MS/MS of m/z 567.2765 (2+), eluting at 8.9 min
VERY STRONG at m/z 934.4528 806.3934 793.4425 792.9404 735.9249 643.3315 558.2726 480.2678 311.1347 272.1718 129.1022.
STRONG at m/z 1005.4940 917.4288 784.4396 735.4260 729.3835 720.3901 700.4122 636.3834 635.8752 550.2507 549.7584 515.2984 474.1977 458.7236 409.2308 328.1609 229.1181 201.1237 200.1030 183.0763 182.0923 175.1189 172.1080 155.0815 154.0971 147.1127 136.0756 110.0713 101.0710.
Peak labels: 175.1189: y1, 272.1718: y2, 409.2308: y3, 480.2678: y4, 643.3315: y5, 806.3934: y6, 934.4528: y7, 1005.4940: y8, 200.1030: b2, 328.1609: b3, 917.4288: y7-17, 182.0923: b2-18, 183.0763: b2-17, 311.1347: b3-17, 474.1977: b4-17, 101.0710: a1, 172.1080: a2, 558.2726: prec-18^2, 110.0713: immonium H, 136.0756: immonium Y
Sequence: QAQYYAHPR
ID confidence: 99%
Mods: none
Elemental formula: C51H72N16O14
Calculated mass: 1132.5414 Da
Error: -2.6 ppm
Matched intensity: 60%
Cleavages seen: 8 of 8
Protein's organism: Akkermansia muciniphila

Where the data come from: Species: Akkermansia muciniphila ATCC BAA-835. Experimental condition: strain: MucT (ATCC BAA-835); material: cells; medium: basal medium; treatment: vehicle control; time: 12 h. The protein sample was treated with trypsin for digestion. Instrument = Orbitrap Exploris 480; fragmentation = HCD.